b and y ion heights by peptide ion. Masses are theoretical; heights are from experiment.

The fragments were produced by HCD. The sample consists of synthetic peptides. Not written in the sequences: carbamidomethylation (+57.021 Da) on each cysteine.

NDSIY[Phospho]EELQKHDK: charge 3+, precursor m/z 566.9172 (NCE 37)
• 147.113 / 24 [y1+]
• 230.077 / 45 [b2+]
• 262.140 / 45 [y2+]
• 317.109 / 9 [b3+]
• 384.722 / 7 [y6++]
• 399.199 / 89 [y3+]
• 449.243 / 10 [y7++]
• 513.764 / 11 [y8++]
• 527.294 / 44 [y4+]
• 635.279 / 100 [y9++]
• 655.352 / 31 [y5+]
• 691.821 / 23 [y10++]
• 735.337 / 19 [y11++]
• 768.436 / 35 [y6+]
• 792.851 / 5 [y12++]
• 897.479 / 25 [y7+]
• 1026.521 / 30 [y8+]
• 1269.551 / 27 [y9+]

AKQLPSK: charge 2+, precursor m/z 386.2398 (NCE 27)
• 147.113 / 26 [y1+]
• 200.139 / 34 [b2+]
• 234.145 / 14 [y2+]
• 313.187 / 11 [b6++]
• 328.198 / 16 [b3+]
• 331.198 / 100 [y3+]
• 350.721 / 36 [y6++]
• 441.282 / 12 [b4+]
• 444.282 / 32 [y4+]
• 572.340 / 75 [y5+]
• 700.435 / 8 [y6+]

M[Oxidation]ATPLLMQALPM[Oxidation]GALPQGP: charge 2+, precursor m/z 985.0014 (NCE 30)
• 116.071 / 3 [y1+]
• 173.092 / 4 [y2+]
• 219.080 / 10 [b2+]
• 301.151 / 7 [y3+]
• 320.127 / 7 [b3+]
• 398.203 / 100 [y4+]
• 511.287 / 11 [y5+]
• 530.264 / 4 [b5+]
• 643.348 / 8 [b6+]
• 774.389 / 7 [b7+]
• 883.434 / 31 [y9+]
• 902.447 / 6 [b8+]
• 973.485 / 13 [b9+]
• 1086.569 / 15 [b10+]
• 1571.799 / 4 [b15+]